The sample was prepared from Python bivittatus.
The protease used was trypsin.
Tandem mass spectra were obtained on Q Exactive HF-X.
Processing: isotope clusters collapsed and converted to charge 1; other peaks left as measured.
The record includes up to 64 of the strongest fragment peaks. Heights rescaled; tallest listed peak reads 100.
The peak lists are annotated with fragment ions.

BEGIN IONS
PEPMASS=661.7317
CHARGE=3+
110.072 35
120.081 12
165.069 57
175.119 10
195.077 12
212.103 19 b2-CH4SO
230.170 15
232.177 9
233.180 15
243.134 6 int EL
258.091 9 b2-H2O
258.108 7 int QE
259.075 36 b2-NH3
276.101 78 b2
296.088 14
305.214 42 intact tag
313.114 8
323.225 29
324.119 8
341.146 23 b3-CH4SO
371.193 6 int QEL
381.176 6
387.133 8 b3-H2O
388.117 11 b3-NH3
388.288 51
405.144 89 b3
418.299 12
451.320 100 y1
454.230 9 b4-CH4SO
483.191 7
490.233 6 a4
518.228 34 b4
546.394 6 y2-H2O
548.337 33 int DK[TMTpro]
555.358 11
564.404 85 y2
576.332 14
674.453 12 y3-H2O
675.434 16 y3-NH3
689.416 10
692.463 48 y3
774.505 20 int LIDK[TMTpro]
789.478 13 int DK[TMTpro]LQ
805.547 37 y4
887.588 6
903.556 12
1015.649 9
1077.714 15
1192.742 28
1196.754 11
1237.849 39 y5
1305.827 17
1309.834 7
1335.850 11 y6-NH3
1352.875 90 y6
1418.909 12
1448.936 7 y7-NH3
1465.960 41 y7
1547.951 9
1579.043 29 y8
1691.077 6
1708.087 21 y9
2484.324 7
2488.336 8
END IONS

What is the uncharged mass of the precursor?
Computed: 1982.173 Da. Method: (m/z − 1.00728) × 3.

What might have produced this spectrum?
M[Oxidation]QELIDK[TMTpro]LQLK[TMTpro] [secure]